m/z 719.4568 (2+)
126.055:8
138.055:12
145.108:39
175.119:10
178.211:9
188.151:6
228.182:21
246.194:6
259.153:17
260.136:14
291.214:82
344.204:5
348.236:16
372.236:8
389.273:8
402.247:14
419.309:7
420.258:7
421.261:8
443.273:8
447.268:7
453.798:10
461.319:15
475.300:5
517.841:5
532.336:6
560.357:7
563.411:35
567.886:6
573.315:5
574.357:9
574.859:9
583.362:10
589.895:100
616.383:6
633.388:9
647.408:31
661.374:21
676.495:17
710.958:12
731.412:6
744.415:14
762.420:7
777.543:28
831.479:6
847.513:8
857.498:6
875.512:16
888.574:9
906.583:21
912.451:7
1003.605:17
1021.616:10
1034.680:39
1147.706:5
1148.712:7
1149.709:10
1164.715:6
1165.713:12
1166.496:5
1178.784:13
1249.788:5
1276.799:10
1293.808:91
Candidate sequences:
1) [+144.1021]-DK[+144.1021]ETLK[+144.1021]K[+144.1021] (high)
Modifications: an iTRAQ 4-plex tag on the N-terminus, an iTRAQ 4-plex tag on K2, an iTRAQ 4-plex tag on K6 and an iTRAQ 4-plex tag on K7
Formula: C53[13C]12H116N14[15N]4O17
Calculated mass: 1436.9050 Da
Backbone bonds with an ion: 6 of 6
Precursor neutral mass: 1436.899 Da
Labelled peaks:
126.055:8 ?
138.055:12 ?
145.108:39 whole tag
175.119:10 ?
178.211:9 ?
188.151:6 ?
228.182:21 ?
246.194:6 ?
259.153:17 ?
260.136:14 b1
291.214:82 y1
344.204:5 ?
348.236:16 ?
372.236:8 ?
389.273:8 y4++
402.247:14 internal-K[+144.1021]E
419.309:7 ?
420.258:7 ?
421.261:8 ?
443.273:8 ?
447.268:7 ?
453.798:10 y5++
461.319:15 ?
475.300:5 ?
517.841:5 ?
532.336:6 b2
560.357:7 ?
563.411:35 y2
567.886:6 ?
573.315:5 ?
574.357:9 b6++
574.859:9 b6++ isotope
583.362:10 ?
589.895:100 y6++
616.383:6 ?
633.388:9 a3
647.408:31 ?
661.374:21 b3
676.495:17 y3
710.958:12 ?
731.412:6 ?
744.415:14 b4-H2O
762.420:7 b4
777.543:28 y4
831.479:6 ?
847.513:8 a5
857.498:6 b5-H2O
875.512:16 b5
888.574:9 y5-H2O
906.583:21 y5
912.451:7 ?
1003.605:17 ?
1021.616:10 ?
1034.680:39 ?
1147.706:5 b6
1148.712:7 b6 isotope
1149.709:10 ?
1164.715:6 ?
1165.713:12 ?
1166.496:5 ?
1178.784:13 y6
1249.788:5 ?
1276.799:10 ?
1293.808:91 ?

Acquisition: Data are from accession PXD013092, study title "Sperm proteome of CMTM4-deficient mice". organism=Mus musculus. Sample details: material: sperm; itraq mix: Cmtm4 knockout and wild type. The protease here was trypsin. MS instrument: Q Exactive.